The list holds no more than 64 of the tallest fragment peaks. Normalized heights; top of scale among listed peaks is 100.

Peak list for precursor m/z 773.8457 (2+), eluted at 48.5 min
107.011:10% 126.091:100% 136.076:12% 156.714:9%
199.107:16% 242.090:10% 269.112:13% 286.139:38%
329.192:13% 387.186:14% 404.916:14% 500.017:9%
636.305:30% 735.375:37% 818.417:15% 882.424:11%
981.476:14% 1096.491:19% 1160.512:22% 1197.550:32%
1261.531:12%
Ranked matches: {"DK(ac)TDYM(ox)VGSYGPR": "99%"}
Mods: acetylation on K2 and oxidation on M6
Elemental formula: C66H99N17O24S
Theoretical neutral mass: 1545.6770 Da
Share of listed intensity explained: 81%
Cleavages seen: 6 of 12
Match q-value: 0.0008
From protein: Rho GDP-dissociation inhibitor 1 (ARHGDIA, P52565)
Neutral mass: 1545.677 Da
Termini: one end was not made by the enzyme
Peaks accounted for: {"y3": 329.19, "y6": 636.31, "y7": 735.38, "y8": 882.42, "y10": 1160.51, "y11": 1261.53, "b2": 286.14, "b3": 387.19, "y8-CH4SO": 818.42, "y9-CH4SO": 981.48, "y11-CH4SO": 1197.55, "b2-NH3": 269.11, "Imm-K(ac)-NH3": 126.09, "Imm-Y": 136.08}

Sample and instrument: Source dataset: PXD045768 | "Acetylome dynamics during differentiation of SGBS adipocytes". The sample is from Homo sapiens. Sample details: strain: SGBS; material: differentiating adipocytes (cells); treatment: adipogenic differentiation; extract: acetyl-lysine immunoaffinity enriched peptides. The protease here was trypsin. Source instrument: Q Exactive HF.